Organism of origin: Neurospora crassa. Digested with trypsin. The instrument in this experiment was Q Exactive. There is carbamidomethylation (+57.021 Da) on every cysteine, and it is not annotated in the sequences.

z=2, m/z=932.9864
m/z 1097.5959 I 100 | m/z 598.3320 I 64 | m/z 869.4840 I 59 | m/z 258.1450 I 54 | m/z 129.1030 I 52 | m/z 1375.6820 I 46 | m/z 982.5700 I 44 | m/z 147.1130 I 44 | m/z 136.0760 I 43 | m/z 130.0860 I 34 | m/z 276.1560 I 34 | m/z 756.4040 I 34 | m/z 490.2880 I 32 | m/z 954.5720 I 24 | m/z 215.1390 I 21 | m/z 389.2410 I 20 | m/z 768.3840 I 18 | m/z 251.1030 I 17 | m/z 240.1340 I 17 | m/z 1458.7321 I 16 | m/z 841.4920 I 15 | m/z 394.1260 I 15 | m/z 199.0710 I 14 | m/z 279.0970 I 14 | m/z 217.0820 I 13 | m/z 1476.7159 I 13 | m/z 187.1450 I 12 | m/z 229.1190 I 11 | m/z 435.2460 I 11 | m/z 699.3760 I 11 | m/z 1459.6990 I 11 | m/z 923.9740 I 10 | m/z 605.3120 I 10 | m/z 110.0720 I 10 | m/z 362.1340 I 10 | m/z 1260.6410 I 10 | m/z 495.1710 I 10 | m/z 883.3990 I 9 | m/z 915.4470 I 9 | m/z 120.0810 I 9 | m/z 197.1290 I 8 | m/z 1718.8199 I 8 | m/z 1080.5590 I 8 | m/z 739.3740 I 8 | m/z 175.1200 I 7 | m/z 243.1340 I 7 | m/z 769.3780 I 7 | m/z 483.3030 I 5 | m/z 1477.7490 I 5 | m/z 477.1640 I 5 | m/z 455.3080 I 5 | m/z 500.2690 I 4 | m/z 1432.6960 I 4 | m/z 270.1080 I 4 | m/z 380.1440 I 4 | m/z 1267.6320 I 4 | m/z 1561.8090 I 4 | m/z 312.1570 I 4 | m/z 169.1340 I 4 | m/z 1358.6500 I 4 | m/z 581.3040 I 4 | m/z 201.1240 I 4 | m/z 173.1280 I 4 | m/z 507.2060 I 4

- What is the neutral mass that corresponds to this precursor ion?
  Evaluating 2 × (m/z − 1.00728) gives 1863.958 Da.

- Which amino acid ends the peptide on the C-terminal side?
  K = lysine.

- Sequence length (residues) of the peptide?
  A total of 16 residues.

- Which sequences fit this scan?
  RVNIDTGLIDYDTLEK 0.99

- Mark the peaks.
  147.1130 = y1; 276.1560 = y2; 389.2410 = y3; 490.2880 = y4; 605.3120 = y5; 768.3840 = y6; 883.3990 = y7; 1267.6320 = y11; 483.3030 = b4; 598.3320 = b5; 699.3760 = b6; 756.4040 = b7; 869.4840 = b8; 435.2460 = b8^2; 982.5700 = b9; 1097.5959 = b10; 1260.6410 = b11; 1375.6820 = b12; 1476.7159 = b13; 129.1030 = y1-H2O; 130.0860 = y1-NH3; 258.1450 = y2-H2O; 1477.7490 = y13-H2O; 581.3040 = b5-NH3; 739.3740 = b7-NH3; 1080.5590 = b10-NH3; 1358.6500 = b12-NH3; 1458.7321 = b13-H2O; 1459.6990 = b13-NH3; 455.3080 = a4; 841.4920 = a8; 954.5720 = a9; 923.9740 = precursor-H2O^2; 187.1450 = internal TL-CO; 197.1290 = internal TL-H2O; 199.0710 = internal DT-H2O; 201.1240 = internal ID-CO; 215.1390 = internal TL; 217.0820 = internal DT; 229.1190 = internal ID; 243.1340 = internal LE; 251.1030 = internal DY-CO; 279.0970 = internal DY; 362.1340 = internal YDT-H2O; 380.1440 = internal YDT; 394.1260 = internal DYD; 495.1710 = internal DYDT; 507.2060 = internal IDYD; 136.0760 = immonium Y

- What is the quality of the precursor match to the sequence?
  With a calculated m/z of 932.9862, the error comes to +0.2 ppm.